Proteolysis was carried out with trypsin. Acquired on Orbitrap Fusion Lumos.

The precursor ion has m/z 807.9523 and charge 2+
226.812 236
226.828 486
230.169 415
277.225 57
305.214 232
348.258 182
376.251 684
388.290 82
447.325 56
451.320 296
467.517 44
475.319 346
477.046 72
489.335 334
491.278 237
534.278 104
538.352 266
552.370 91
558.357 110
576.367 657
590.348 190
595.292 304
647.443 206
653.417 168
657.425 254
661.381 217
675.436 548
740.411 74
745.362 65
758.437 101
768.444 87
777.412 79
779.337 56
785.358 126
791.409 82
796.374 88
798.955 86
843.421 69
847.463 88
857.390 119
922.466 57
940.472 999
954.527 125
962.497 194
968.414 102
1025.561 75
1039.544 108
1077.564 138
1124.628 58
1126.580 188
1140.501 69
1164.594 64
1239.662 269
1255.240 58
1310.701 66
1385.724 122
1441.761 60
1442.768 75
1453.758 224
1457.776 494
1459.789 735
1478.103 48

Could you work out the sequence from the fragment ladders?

The precursor, m/z 807.9523 with charge state 2+, has neutral mass 1613.890 Da.

y series, read from the C-terminus, starting from water plus a proton (19.018):
y1 451.320: +432.302 = K(+304.21)
y2 552.370: +101.050 = T
y3 653.417: +101.047 = T
y4 768.444: +115.027 = D
y5 954.527: +186.083 = W
y6 1025.561: +71.034 = A
y7 1124.628: +99.067 = V
y8 1239.662: +115.034 = D
What is left from the last y ion to MH+: 375.24 = A with the terminal +304.21

The b series goes from the N-terminus, and its starting value is a proton (1.007):
b1 376.251: +375.244 = A with the terminal +304.21
b2 491.278: +115.027 = D
b3 590.348: +99.070 = V
b4 661.381: +71.033 = A
b5 847.463: +186.082 = W
b6 962.497: +115.034 = D
b8 1164.594: +202.097 = a gap consistent with A + M, or C + V, or T + T
Remainder from the last b ion to MH+ minus water: 432.29 = K(+304.21)

The match is [+304.2071]-ADVAWDTTK[+304.2071] (calculated mass 1613.891 Da).

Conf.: 99%
Assigned peaks:
376.251 b1
451.320 y1
1239.662 y8
491.278 b2
305.214 whole tag
661.381 b4
962.497 b6
590.348 b3
348.258 a1
653.417 y3
954.527 y5
552.370 y2
847.463 b5
768.444 y4
798.955 precursor-H2O++
1025.561 y6
1164.594 b8
1124.628 y7